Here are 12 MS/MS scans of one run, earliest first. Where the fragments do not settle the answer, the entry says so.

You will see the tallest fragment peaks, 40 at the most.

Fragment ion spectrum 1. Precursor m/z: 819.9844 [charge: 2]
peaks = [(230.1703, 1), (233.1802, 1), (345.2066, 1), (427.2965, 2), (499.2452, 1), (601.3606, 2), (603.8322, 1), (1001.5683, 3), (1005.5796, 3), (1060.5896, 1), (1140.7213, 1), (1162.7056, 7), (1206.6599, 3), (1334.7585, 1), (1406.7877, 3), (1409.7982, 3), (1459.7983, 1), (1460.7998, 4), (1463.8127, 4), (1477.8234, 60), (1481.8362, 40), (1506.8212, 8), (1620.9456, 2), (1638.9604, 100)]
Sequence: none found

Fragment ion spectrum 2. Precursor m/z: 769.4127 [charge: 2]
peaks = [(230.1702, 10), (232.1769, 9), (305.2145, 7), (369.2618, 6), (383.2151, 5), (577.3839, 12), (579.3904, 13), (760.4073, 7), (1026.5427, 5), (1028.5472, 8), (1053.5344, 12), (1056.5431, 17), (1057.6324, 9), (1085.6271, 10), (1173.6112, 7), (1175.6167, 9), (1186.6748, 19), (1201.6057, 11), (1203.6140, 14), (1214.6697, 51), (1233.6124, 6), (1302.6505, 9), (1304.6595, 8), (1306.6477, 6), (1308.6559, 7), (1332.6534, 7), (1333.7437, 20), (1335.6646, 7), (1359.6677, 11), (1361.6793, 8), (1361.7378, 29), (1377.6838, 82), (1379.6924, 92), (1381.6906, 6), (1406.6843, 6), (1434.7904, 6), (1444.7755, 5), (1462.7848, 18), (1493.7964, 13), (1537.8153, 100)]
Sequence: (tmtpro)-K(tmtpro)TSC(cam)EFTG
How sure: 95%
Mods: a TMTpro tag on the N-terminus, a TMTpro tag on K1 and carbamidomethylation on C4; Mass error: +0.3 ppm; Share of listed intensity explained: 41%; Protein's organism: Rattus norvegicus; Stretches of unproven order: K1-C4
Peak assignments:
* 305.2145 = cleaved tag
* 760.4073 = parent-H2O^2+
* 1057.6324 = a(4)
* 1085.6271 = b(4)
* 1186.6748 = a(5)
* 1214.6697 = b(5)
* 1333.7437 = a(6)
* 1361.7378 = b(6)
* 1434.7904 = a(7)
* 1444.7755 = b(7)-H2O
* 1462.7848 = b(7)
* 1537.8153 = parent

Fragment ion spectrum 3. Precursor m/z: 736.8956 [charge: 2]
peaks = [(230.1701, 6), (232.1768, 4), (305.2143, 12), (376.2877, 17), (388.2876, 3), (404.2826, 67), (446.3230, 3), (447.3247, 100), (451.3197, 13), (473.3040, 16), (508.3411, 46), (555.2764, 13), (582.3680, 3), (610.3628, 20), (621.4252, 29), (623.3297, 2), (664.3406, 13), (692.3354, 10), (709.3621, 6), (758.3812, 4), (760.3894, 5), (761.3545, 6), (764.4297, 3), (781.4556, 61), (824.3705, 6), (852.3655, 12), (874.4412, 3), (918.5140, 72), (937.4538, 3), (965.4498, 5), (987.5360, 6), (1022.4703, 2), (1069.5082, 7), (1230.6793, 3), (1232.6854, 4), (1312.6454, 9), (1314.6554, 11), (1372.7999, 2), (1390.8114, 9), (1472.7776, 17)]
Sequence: (tmtpro)-VC(triox)HC(cam)LGK(tmtpro)
How sure: 90%
Mods: a TMTpro tag on the N-terminus, trioxidation on C2, carbamidomethylation on C4 and a TMTpro tag on K7; Mass error: -0.4 ppm; Share of listed intensity explained: 64%; Stretches of unproven order: none
Peak assignments:
* 305.2143 = cleaved tag
* 376.2877 = a(1)
* 404.2826 = b(1)
* 451.3197 = y(1)
* 508.3411 = y(2)
* 555.2764 = b(2)
* 621.4252 = y(3)
* 664.3406 = a(3)
* 692.3354 = b(3)
* 764.4297 = y(4)-NH3
* 781.4556 = y(4)
* 824.3705 = a(4)
* 852.3655 = b(4)
* 918.5140 = y(5)
* 937.4538 = a(5)
* 965.4498 = b(5)
* 1022.4703 = b(6)
* 1069.5082 = y(6)
* 1472.7776 = parent

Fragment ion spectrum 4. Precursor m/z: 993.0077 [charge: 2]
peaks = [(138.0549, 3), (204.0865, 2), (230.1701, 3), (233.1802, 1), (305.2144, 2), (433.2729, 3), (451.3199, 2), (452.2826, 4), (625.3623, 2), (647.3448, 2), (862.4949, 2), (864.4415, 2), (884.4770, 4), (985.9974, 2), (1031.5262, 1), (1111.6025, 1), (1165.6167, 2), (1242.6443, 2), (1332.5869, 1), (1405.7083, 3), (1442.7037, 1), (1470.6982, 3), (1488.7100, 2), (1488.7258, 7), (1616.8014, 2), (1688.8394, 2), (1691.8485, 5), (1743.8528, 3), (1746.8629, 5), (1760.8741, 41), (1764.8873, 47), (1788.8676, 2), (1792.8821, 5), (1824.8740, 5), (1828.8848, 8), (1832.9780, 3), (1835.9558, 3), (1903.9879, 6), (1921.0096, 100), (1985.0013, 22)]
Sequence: (tmtpro)-QM(ox)YMNLPQGEK(tmtpro) + a sodium ion in place of a proton (+21.982 Da) (site open)
How sure: 40%
Peak assignments:
* 305.2144 = cleaved tag
* 433.2729 = b(1)
* 451.3199 = y(1)
* 884.4770 = y(5)
* 1111.6025 = y(7)
* 1242.6443 = y(8)
* 1405.7083 = y(9)
* 1470.6982 = b(10)-CH4SO
* 1985.0013 = parent

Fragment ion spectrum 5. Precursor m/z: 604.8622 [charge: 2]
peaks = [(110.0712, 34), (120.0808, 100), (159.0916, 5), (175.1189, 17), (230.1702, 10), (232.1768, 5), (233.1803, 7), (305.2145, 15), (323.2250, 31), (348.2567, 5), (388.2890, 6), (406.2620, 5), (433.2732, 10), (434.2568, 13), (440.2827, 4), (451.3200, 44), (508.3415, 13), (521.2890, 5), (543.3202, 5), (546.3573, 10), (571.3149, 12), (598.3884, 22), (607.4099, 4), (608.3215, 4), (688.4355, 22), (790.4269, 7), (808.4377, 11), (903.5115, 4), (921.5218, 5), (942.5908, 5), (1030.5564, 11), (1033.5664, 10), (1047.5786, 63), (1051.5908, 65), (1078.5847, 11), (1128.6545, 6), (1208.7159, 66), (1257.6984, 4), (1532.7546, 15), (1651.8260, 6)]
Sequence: (tmtpro)-TN(deam)SLSLIR
How sure: 90%
Mods: a TMTpro tag on the N-terminus and deamidation on N2; Mass error: +0.1 ppm; Share of listed intensity explained: 23%; Protein's organism: Rattus norvegicus; Stretches of unproven order: L4-S5
Peak assignments:
* 175.1189 = y(1)
* 305.2145 = cleaved tag
* 406.2620 = b(1)
* 521.2890 = b(2)
* 608.3215 = b(3)
* 688.4355 = y(6)
* 790.4269 = b(5)-H2O
* 808.4377 = b(5)
* 903.5115 = b(6)-H2O
* 921.5218 = b(6)
* 1208.7159 = parent

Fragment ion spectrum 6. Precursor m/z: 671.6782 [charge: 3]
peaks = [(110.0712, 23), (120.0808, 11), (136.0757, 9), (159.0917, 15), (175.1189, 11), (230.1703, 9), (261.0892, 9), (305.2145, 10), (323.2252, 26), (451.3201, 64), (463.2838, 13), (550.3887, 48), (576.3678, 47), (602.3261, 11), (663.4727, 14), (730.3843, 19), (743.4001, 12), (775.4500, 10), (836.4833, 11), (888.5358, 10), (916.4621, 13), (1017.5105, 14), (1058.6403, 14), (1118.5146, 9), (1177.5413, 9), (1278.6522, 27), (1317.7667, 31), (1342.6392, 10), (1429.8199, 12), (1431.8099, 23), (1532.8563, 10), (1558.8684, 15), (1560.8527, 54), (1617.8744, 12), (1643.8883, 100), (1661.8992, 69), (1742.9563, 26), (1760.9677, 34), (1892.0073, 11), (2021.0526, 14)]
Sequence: (tmtpro)-SALPYC(cam)TWQEVQAR
How sure: 99%
Mods: a TMTpro tag on the N-terminus and carbamidomethylation on C6; Mass error: +0.9 ppm; Share of listed intensity explained: 21%; Stretches of unproven order: S1-A2, P4-Y5, E10-A13
Peak assignments:
* 136.0757 = immonium Y
* 159.0917 = immonium W
* 175.1189 = y(1)
* 305.2145 = cleaved tag
* 463.2838 = b(2)
* 576.3678 = b(3)
* 602.3261 = y(5)
* 730.3843 = y(6)
* 836.4833 = b(5)
* 916.4621 = y(7)
* 1017.5105 = y(8)
* 1177.5413 = y(9)

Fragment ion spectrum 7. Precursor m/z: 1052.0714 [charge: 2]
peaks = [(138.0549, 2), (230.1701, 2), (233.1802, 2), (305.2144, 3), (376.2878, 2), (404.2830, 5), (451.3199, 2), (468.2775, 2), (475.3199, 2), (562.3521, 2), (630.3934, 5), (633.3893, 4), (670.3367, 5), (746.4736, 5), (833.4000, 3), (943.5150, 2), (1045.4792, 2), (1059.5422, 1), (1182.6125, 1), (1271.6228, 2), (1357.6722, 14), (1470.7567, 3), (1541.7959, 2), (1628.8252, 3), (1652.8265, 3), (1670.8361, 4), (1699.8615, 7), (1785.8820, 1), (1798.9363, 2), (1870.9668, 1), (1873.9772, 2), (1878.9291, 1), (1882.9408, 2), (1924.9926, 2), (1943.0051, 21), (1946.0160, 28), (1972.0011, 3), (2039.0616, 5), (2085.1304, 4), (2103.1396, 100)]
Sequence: (tmtpro)-VASALPGMENVQEK(tmtpro) plus a sodium ion in place of a proton (+21.982 Da), site not determined
How sure: 90%
Protein's organism: Rattus norvegicus
Peak assignments:
* 305.2144 = cleaved tag
* 376.2878 = a(1)
* 404.2830 = b(1)
* 451.3199 = y(1)
* 475.3199 = b(2)
* 562.3521 = b(3)
* 633.3893 = b(4)
* 670.3367 = y(9)-H2O^2+
* 746.4736 = b(5)
* 1182.6125 = b(9)
* 1357.6722 = y(9)
* 1470.7567 = y(10)
* 1541.7959 = y(11)
* 1628.8252 = y(12)
* 1652.8265 = b(13)
* 1699.8615 = y(13)
* 2103.1396 = parent

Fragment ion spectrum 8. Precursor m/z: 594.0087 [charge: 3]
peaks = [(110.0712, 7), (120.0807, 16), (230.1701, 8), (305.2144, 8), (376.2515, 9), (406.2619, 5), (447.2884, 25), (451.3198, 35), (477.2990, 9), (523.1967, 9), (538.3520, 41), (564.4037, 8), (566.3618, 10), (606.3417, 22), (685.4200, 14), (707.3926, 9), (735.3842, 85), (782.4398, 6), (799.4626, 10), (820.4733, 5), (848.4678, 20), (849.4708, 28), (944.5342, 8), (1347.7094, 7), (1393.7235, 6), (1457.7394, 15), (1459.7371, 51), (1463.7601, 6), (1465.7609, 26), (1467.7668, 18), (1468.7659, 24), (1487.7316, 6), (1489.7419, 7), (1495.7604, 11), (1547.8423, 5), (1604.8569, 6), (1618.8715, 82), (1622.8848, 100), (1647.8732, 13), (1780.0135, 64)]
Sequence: (tmtpro)-AAFLETEQLK(tmtpro) and a sodium ion in place of a proton (+21.982 Da), position not fixed by the fragments
How sure: 40%
Peak assignments:
* 120.0807 = immonium F
* 305.2144 = cleaved tag
* 376.2515 = b(1)
* 447.2884 = b(2)
* 451.3198 = y(1)
* 564.4037 = y(2)
* 566.3618 = a(3)
* 944.5342 = y(5)
* 1780.0135 = parent

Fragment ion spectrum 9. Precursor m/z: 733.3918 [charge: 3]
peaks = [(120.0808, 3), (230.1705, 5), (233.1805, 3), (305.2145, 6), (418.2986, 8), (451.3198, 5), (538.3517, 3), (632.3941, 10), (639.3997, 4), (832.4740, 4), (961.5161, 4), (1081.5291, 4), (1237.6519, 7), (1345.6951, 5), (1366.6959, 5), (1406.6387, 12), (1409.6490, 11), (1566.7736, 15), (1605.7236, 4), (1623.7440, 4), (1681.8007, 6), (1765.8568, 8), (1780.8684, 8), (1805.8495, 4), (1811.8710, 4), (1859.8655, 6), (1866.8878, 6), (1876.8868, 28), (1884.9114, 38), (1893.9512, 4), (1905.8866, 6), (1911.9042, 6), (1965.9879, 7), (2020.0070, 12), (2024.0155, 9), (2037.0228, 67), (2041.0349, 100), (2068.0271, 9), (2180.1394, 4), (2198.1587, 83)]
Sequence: unidentified

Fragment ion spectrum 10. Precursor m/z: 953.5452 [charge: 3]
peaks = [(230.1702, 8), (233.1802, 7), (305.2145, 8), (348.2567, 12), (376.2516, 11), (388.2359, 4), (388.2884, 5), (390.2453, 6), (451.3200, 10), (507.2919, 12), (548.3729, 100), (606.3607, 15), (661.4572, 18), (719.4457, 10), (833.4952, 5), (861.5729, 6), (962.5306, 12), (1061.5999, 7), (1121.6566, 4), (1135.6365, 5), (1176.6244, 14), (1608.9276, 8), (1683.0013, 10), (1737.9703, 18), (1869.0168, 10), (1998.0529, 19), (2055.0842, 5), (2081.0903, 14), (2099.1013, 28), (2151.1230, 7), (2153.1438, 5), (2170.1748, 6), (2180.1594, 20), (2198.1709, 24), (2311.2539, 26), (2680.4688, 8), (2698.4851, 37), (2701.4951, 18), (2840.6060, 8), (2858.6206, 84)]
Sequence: (tmtpro)-AMVLNEVDK(tmtpro)EMETVIPK(tmtpro)
How sure: 99%
Mods: a TMTpro tag on the N-terminus, a TMTpro tag on K9 and a TMTpro tag on K17; Mass error: +0.8 ppm; Share of listed intensity explained: 81%; Protein's organism: Rattus norvegicus; Stretches of unproven order: none
Peak assignments:
* 305.2145 = cleaved tag
* 348.2567 = a(1)
* 376.2516 = b(1)
* 451.3200 = y(1)
* 507.2919 = b(2)
* 548.3729 = y(2)
* 606.3607 = b(3)
* 661.4572 = y(3)
* 719.4457 = b(4)
* 833.4952 = b(5)
* 861.5729 = y(5)
* 962.5306 = b(6)
* 1061.5999 = b(7)
* 1121.6566 = y(7)
* 1176.6244 = b(8)
* 1608.9276 = b(9)
* 1683.0013 = y(9)
* 1737.9703 = b(10)
* 1869.0168 = b(11)
* 1998.0529 = b(12)
* 2081.0903 = b(13)-H2O
* 2099.1013 = b(13)
* 2170.1748 = a(14)
* 2180.1594 = b(14)-H2O
* 2198.1709 = b(14)
* 2311.2539 = b(15)
* 2858.6206 = parent

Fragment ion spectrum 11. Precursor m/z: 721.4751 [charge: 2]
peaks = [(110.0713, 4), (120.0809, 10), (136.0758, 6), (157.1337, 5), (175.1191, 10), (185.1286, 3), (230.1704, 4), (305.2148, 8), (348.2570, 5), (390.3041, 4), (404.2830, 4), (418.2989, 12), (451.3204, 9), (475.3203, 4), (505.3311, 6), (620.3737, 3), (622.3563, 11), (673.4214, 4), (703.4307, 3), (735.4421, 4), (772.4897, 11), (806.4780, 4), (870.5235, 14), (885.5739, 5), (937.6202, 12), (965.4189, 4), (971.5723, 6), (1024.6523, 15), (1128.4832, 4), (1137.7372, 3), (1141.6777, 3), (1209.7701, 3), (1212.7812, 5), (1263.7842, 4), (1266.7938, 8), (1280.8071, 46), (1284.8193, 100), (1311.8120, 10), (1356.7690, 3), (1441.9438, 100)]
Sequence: (tmtpro)-LSPAVIVGLLR
How sure: 99%
Mods: a TMTpro tag on the N-terminus; Mass error: +0.3 ppm; Share of listed intensity explained: 39%; Protein's organism: Rattus norvegicus; Stretches of unproven order: P3-A4, V7-L10
Peak assignments:
* 175.1191 = y(1)
* 305.2148 = cleaved tag
* 390.3041 = a(1)
* 418.2989 = b(1)
* 505.3311 = b(2)
* 673.4214 = b(4)
* 772.4897 = b(5)
* 885.5739 = b(6)
* 937.6202 = y(9)
* 1024.6523 = y(10)
* 1441.9438 = parent

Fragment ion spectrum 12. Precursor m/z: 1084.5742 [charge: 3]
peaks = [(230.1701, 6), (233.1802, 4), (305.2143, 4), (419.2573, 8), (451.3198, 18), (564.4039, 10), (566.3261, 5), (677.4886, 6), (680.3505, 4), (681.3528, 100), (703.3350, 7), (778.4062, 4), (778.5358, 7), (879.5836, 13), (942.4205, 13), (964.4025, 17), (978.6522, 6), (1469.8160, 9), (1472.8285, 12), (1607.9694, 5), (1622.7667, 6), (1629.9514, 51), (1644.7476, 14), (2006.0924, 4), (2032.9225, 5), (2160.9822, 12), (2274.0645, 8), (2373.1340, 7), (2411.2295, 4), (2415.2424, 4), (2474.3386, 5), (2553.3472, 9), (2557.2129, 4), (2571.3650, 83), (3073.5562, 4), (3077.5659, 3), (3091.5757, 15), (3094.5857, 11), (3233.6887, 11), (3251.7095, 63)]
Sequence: (tmtpro)-NFDPPIEEFNDPYQQLVTTLIK(tmtpro) with a sodium ion in place of a proton (+21.982 Da); the site is not settled
How sure: 90%
Protein's organism: Rattus norvegicus
Peak assignments:
* 305.2143 = cleaved tag
* 419.2573 = b(1)
* 451.3198 = y(1)
* 564.4039 = y(2)
* 566.3261 = b(2)
* 677.4886 = y(3)
* 681.3528 = b(3)
* 778.4062 = b(4)
* 778.5358 = y(4)
* 879.5836 = y(5)
* 978.6522 = y(6)
* 1607.9694 = y(11)
* 1644.7476 = b(11)
* 2006.0924 = y(14)
* 2032.9225 = b(14)
* 2160.9822 = b(15)
* 2274.0645 = b(16)
* 2373.1340 = b(17)
* 2553.3472 = y(19)-H2O
* 2557.2129 = b(19)-H2O
* 2571.3650 = y(19)
* 3251.7095 = parent

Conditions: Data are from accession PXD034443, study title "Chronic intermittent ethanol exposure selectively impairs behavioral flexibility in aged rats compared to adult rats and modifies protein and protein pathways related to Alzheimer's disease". organism=Rattus norvegicus. Conditions of this sample: material: hippocampus; time: aged (70 weeks old at start); tmt mix: ethanol gavage and water gavage rats; fraction: 4. Proteins were subjected to digestion with trypsin. Instrument: Q Exactive HF.